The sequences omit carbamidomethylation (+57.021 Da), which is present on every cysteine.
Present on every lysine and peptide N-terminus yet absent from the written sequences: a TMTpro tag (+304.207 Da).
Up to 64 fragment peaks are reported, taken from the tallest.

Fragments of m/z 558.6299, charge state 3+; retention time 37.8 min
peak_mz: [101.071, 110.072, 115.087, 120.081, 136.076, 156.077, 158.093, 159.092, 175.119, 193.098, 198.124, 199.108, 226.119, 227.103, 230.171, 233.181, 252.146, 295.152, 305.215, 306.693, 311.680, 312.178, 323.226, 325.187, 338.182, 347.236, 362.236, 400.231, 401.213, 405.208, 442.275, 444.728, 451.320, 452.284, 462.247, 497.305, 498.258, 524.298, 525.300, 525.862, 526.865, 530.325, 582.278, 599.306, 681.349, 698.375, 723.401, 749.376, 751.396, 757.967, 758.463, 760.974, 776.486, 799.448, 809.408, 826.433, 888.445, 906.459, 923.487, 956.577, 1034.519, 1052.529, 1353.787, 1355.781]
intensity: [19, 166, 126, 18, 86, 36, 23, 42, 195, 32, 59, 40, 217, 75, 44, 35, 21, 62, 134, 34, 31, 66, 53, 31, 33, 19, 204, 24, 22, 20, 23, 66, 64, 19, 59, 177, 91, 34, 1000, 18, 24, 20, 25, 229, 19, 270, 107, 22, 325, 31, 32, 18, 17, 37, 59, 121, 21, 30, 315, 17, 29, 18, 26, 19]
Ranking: {"GYPEPQVTWHR": 0.99}
Modifications: only the fixed ones
Theoretical neutral mass: 1672.8646 Da
Error: +1.9 ppm
Backbone bonds with an ion: 10 of 10
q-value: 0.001
Protein: Myosin light chain kinase, smooth muscle (MYLK, Q15746)
Organism: Homo sapiens
Order taken from the database: none
Fragment ions:
- 175.119: y1
- 312.178: y2
- 498.258: y3
- 599.306: y4
- 698.375: y5
- 826.433: y6
- 923.487: y7
- 462.247: y7^2
- 1052.529: y8
- 362.236: b1
- 525.300: b2
- 751.396: b4
- 158.093: y1-NH3
- 295.152: y2-NH3
- 582.278: y4-NH3
- 681.349: y5-NH3
- 809.408: y6-NH3
- 405.208: y6-NH3^2
- 906.459: y7-NH3
- 1034.519: y8-H2O
- 497.305: a2
- 723.401: a4
- 198.124: internal PQ-CO
- 199.108: internal PE-CO
- 226.119: internal PQ
- 227.103: internal PE
- 325.187: internal PQV
- 749.376: internal PQVTWH
- 101.071: imm Q
- 110.072: imm H
- 136.076: imm Y
- 159.092: imm W
- 305.215: intact tag

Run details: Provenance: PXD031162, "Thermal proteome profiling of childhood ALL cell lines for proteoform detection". The origin of the sample is Homo sapiens. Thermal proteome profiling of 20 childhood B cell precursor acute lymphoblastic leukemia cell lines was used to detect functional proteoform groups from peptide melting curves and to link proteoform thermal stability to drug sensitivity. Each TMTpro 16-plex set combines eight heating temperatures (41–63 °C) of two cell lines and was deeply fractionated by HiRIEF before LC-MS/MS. Cleaved with trypsin. Instrument and fragmentation method: Q Exactive HF, HCD.